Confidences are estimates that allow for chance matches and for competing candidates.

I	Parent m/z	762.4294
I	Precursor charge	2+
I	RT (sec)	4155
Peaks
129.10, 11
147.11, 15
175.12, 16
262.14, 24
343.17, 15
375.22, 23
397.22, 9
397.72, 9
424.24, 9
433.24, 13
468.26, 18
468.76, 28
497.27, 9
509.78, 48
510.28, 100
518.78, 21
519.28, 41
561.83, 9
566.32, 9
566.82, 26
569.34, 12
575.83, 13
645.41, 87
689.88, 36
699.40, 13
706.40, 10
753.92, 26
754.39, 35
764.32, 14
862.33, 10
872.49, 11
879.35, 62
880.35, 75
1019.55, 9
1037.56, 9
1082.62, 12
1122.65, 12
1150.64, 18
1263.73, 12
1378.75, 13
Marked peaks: 147.11: y1, 262.14: y2, 375.22: y3, 343.17: b3, 569.34: b5, 706.40: b6, 397.22: b7^2+, 468.26: b9^2+, 518.78: b10^2+, 129.10: y1-H2O, 509.78: b10-H2O^2+, 566.32: b11-H2O^2+, 753.92: precursor-NH3^2+, 397.72: b7^2+ iso1
Hits:
  RADLIHSAATILDK | 0.99
Modifications: none
Chemical formula: C66H114N20O21
Theoretical neutral mass: 1522.8467 Da
Share of listed intensity explained: 26%
Cleavages seen: 9 of 13
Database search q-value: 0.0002
Measured neutral mass: 1522.844 Da
Residues the ladder does not order: R1-D3

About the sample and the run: Species of origin: Arabidopsis thaliana. Recorded for this sample: genotype: DCS3 overexpression (HA tag); treatment: immunoprecipitation bait DCS3 (HA tag). The proteins underwent trypsin digestion. Instrument used: Orbitrap Fusion. Fragmentation used: HCD.